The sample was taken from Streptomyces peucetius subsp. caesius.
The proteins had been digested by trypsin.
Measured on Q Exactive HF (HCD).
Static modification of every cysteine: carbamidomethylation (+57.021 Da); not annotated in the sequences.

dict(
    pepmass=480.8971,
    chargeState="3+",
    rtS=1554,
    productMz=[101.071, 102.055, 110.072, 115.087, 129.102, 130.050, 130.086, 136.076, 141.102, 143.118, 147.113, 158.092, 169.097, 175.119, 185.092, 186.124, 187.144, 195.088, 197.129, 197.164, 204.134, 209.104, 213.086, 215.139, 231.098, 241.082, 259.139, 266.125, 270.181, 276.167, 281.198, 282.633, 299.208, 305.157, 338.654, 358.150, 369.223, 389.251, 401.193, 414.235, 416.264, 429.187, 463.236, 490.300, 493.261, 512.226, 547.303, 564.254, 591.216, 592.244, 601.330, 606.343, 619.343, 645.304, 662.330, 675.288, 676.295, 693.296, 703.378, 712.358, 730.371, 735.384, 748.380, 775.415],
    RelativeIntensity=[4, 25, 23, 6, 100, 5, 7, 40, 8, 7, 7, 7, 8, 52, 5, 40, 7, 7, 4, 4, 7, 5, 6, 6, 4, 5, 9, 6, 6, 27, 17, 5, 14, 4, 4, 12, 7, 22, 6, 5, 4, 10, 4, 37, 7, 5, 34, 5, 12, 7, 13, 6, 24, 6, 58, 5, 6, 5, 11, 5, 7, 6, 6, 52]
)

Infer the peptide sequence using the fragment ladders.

Since the precursor at m/z 480.8971 has charge 3+, its neutral mass is 1439.669 Da.

The y-ion series, read from the C-terminus, with a start of 19.018 (water plus a proton):
y1 175.119: +156.101 = R
y2 276.167: +101.048 = T
y3 389.251: +113.084 = L/I
y4 490.300: +101.049 = T
y5 619.343: +129.043 = E
y6 748.380: +129.037 = E
How far from the last y ion to MH+? 692.30 = a gap, left open

b ladder (N-terminus first), start = proton (1.007):
b(n) 358.150: +357.143 = a gap, left open
b(n) 429.187: +71.037 = A
b(n) 592.244: +163.057 = Y
b(n) 693.296: +101.052 = T

What the steps support is (357.143 Da)AYTEETLTR; they leave the rest open. Each L may be isoleucine.

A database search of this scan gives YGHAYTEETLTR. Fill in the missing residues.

357.143 = YGH (calculated 357.144)
Whole peptide: calculated 1439.668 Da, measured 1439.669.

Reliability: confident
Peak assignments:
* 175.12 = y1
* 136.08 = Y immonium
* 186.12 = y3-H2O^2+
* 490.30 = y4
* 276.17 = y2
* 102.06 = E immonium
* 619.34 = y5
* 110.07 = H immonium
* 389.25 = y3
* 601.33 = y5-H2O
* 358.15 = b3
* 429.19 = b4
* 259.14 = y2-NH3
* 158.09 = y1-NH3
* 730.37 = y6-H2O
* 592.24 = b5
* 266.13 = int(GHA)
* 401.19 = a4
* 748.38 = y6
* 675.29 = b6-H2O
* 693.30 = b6
* 564.25 = a5
Likely also present: GKLDGIAMR, 2+, precursor 480.77. Ions: b3 299.21, b4 414.24, y5 547.30, y6 662.33, y7 775.42